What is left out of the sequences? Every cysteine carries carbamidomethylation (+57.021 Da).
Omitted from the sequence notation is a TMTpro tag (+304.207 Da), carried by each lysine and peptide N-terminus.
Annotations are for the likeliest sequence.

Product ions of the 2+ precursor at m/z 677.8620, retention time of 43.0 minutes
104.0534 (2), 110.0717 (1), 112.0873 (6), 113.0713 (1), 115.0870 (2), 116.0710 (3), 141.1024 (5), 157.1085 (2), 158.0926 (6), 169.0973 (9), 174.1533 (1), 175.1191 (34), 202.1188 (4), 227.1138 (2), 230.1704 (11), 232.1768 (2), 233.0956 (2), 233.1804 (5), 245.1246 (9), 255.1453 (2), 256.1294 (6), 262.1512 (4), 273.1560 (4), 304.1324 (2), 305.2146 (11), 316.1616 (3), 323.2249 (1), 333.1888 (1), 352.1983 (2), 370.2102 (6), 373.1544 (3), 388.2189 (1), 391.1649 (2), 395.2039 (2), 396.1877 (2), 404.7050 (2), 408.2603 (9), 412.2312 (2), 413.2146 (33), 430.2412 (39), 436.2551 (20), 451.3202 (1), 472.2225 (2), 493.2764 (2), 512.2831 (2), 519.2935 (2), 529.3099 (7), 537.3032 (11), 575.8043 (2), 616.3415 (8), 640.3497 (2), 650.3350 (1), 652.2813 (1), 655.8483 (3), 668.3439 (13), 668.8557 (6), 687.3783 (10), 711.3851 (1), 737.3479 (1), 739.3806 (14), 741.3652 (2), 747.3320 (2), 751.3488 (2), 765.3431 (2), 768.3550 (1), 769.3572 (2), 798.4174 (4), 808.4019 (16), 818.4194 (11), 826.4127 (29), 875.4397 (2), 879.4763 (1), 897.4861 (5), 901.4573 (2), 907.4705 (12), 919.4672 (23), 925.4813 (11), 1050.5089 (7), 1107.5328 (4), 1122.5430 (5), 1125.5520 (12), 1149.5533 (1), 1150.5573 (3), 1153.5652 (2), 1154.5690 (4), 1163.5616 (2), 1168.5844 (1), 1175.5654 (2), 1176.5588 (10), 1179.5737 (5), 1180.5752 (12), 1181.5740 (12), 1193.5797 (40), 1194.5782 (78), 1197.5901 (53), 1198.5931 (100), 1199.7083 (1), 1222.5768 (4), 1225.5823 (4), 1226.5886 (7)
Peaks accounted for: 104.05 -> imm M, 112.09 -> imm R-NH3, 141.10 -> internal PA-CO, 157.11 -> y(1)-H2O, 158.09 -> y(1)-NH3, 169.10 -> internal PA, 175.12 -> y(1), 233.10 -> internal TM, 245.12 -> y(2)-NH3, 256.13 -> internal PAS, 262.15 -> y(2), 304.13 -> internal TMA, 305.21 -> cleaved tag, 316.16 -> y(3)-NH3, 333.19 -> y(3), 391.16 -> internal TMAS, 408.26 -> a(1), 412.23 -> y(4)-H2O, 413.21 -> y(4)-NH3, 430.24 -> y(4), 436.26 -> b(1), 512.28 -> y(5)-NH3, 519.29 -> b(2)-H2O, 529.31 -> y(5), 537.30 -> b(2), 616.34 -> y(6), 640.35 -> a(3), 650.34 -> b(3)-H2O, 668.34 -> b(3), 668.86 -> precursor-H2O 2+, 687.38 -> y(7), 711.39 -> a(4), 739.38 -> b(4), 798.42 -> a(5), 808.40 -> b(5)-H2O, 818.42 -> y(8), 826.41 -> b(5), 897.49 -> a(6), 901.46 -> y(9)-H2O, 907.47 -> b(6)-H2O, 919.47 -> y(9), 925.48 -> b(6)
Possible peptides:
* MTMASVPASR [99%]
Elemental formula: C50[13C]7H100N14[15N]2O17S2; Error: +1.9 ppm; Share of listed intensity explained: 47%; Protein match: Non-structural protein 1 (NS1, A0A343VTP4); Protein positions: 79-88; Taxon: Influenza A

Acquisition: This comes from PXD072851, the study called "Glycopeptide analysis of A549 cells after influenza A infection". Conditions of this sample: organism: Homo sapiens; influenza A virus; strain: A549; material: cells; fraction: F14. The sample was digested using trypsin. MS2 fragmentation method: HCD.